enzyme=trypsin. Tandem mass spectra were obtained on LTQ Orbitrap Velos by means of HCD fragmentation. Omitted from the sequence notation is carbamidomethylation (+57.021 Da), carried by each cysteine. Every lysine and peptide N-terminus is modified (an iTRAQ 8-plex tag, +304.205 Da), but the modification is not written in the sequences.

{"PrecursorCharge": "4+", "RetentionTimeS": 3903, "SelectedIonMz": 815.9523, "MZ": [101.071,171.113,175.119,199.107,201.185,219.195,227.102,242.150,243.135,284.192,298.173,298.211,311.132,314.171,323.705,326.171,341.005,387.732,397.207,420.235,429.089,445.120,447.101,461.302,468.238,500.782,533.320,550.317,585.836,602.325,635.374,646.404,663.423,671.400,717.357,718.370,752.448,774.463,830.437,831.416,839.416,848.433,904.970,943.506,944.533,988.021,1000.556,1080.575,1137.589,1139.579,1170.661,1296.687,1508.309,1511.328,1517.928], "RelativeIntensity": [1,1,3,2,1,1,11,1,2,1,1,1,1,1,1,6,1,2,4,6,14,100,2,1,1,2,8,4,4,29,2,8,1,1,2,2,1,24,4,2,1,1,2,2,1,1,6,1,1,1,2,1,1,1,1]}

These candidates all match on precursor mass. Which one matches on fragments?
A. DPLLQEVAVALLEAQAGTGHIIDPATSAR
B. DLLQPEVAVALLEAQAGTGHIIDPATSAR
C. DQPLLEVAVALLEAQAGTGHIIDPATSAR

B (DLLQPEVAVALLEAQAGTGHIIDPATSAR). Series b and y, matched ions: 11 for A, 14 for B and 11 for C.

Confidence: 99%
Peaks accounted for: 175.119 -> y1; 602.325 -> y6; 717.357 -> y7; 830.437 -> y8; 943.506 -> y9; 1080.575 -> y10; 1137.589 -> y11; 420.235 -> b1; 533.320 -> b2; 646.404 -> b3; 774.463 -> b4; 1000.556 -> b6; 1170.661 -> b8; 1508.309 -> b27²⁺; 839.416 -> y17-NH3²⁺; 988.021 -> y20-NH3²⁺; 242.150 -> internal-AVA; 284.192 -> internal-VAL; 298.211 -> internal-ALL; 314.171 -> internal-LEA; 326.171 -> internal-PEV; 397.207 -> internal-PEVA; 468.238 -> internal-LQPE; 101.071 -> immonium Q; 718.370 -> y7+i